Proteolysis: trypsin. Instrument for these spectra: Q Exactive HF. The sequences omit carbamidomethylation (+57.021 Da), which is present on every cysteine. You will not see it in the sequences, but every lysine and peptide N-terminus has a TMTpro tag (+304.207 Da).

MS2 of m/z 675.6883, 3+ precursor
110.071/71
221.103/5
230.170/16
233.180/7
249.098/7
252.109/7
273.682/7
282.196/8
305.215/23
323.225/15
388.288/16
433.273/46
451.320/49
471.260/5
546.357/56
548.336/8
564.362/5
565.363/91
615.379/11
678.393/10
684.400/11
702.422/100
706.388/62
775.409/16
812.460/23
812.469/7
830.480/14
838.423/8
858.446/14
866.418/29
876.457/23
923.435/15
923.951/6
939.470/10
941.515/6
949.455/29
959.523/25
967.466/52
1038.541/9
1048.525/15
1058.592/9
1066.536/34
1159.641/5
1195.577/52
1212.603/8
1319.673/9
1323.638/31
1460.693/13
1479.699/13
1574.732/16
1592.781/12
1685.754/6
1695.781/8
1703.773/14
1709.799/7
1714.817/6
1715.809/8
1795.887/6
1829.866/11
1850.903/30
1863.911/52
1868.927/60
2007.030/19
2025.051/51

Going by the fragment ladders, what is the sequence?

Neutral precursor mass: 2024.043 Da, from m/z 675.6883 at charge 3+.

y ladder as read from the C-terminus, with water plus a proton (19.018) as the base:
y1 451.320: +432.302 = K(+304.21)
y2 565.363: +114.043 = N
y3 702.422: +137.059 = H
y4 830.480: +128.058 = Q
y5 959.523: +129.043 = E
y6 1058.592: +99.069 = V
y7 1159.641: +101.049 = T
y8 1319.673: +160.032 = C(+57.02)
y9 1479.699: +160.026 = C(+57.02)
y10 1592.781: +113.082 = L/I
Final y -> MH+: 432.27 = Q with the terminal +304.21

b series, N-terminal end first, starting from the mass of a proton (1.007):
b1 433.273: +432.266 = Q with the terminal +304.21
b2 546.357: +113.084 = L/I
b3 706.388: +160.031 = C(+57.02)
b4 866.418: +160.030 = C(+57.02)
b5 967.466: +101.048 = T
b6 1066.536: +99.070 = V
b7 1195.577: +129.041 = E
b8 1323.638: +128.061 = Q
b9 1460.693: +137.055 = H
b10 1574.732: +114.039 = N
(MH+ - H2O) less the final b ion: 432.31 = K(+304.21)

Matched peptide: QLCCTVEQHNK. Calculated mass: 2024.043 Da. The ladders do not distinguish L from I.

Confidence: 99%
Fragment assignments:
m/z 702.42: y3
m/z 565.36: y2
m/z 110.07: H immonium
m/z 706.39: b3
m/z 546.36: b2
m/z 967.47: b5
m/z 1195.58: b7
m/z 2025.05: parent
m/z 451.32: y1
m/z 433.27: b1
m/z 1066.54: b6
m/z 1323.64: b8
m/z 949.46: b5-H2O
m/z 866.42: b4
m/z 959.52: y5
m/z 305.22: intact tag
m/z 1574.73: b10
m/z 1048.53: b6-H2O
m/z 830.48: y4
m/z 1479.70: y9
m/z 1460.69: b9
m/z 1592.78: y10
m/z 678.39: a3
m/z 939.47: a5
m/z 1038.54: a6
m/z 1058.59: y6
m/z 1319.67: y8
m/z 548.34: y2-NH3
m/z 838.42: a4
m/z 252.11: internal HN
m/z 812.47: y4-H2O
m/z 941.52: y5-H2O
m/z 471.26: y5-H2O++
m/z 1159.64: y7